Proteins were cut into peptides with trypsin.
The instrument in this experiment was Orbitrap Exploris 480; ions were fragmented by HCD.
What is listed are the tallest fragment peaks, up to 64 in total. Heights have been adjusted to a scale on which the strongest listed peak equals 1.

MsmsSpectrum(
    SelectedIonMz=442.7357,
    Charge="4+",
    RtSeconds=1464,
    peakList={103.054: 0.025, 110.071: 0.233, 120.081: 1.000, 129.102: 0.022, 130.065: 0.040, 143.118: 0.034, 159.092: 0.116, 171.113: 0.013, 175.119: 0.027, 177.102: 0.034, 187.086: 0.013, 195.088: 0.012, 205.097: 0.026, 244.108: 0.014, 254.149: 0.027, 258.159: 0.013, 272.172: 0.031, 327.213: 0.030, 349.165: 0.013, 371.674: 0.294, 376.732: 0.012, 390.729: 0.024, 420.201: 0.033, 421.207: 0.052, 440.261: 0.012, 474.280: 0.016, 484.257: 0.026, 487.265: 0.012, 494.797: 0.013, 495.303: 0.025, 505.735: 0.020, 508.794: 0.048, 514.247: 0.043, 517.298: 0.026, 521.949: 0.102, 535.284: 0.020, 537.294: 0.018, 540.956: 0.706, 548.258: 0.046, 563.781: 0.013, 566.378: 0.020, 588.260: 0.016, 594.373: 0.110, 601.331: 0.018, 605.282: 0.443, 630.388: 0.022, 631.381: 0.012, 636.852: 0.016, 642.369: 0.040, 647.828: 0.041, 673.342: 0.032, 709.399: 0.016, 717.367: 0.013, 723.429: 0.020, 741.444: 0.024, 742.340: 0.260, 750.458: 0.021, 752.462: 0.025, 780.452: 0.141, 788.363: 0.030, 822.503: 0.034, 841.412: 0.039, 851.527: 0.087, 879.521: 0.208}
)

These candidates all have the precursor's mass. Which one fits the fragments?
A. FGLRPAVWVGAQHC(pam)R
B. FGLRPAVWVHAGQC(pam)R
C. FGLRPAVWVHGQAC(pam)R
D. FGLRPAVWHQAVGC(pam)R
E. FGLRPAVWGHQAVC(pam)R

C, sequence FGLRPAVWVHGQAC(pam)R. The b and y ion matches total 16 for A, 17 for B, 19 for C, 14 for D and 14 for E.

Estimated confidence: highly likely
Labelled peaks:
- imm F, 120.081
- y14+++, 540.956
- y5, 605.282
- y6++, 371.674
- y6, 742.340
- imm H, 110.071
- imm W, 159.092
- y13+++, 521.949
- y7++, 421.207
- y4, 548.258
- y8++, 514.247
- y11++, 647.828
- b6, 642.369
- y7, 841.412
- internal GL-CO, 143.118
- a2, 177.102
- y3, 420.201
- internal GLR, 327.213
- y1, 175.119
- b2, 205.097
- y12+++, 484.257
- b7, 741.444
- y8-NH3++, 505.735
- b7-H2O, 723.429
- b4, 474.280
- y5-NH3, 588.260
- b2-H2O, 187.086
- y12-NH3++, 717.367
- internal GL, 171.113
- y9++, 563.781
- y2, 349.165
- internal HG, 195.088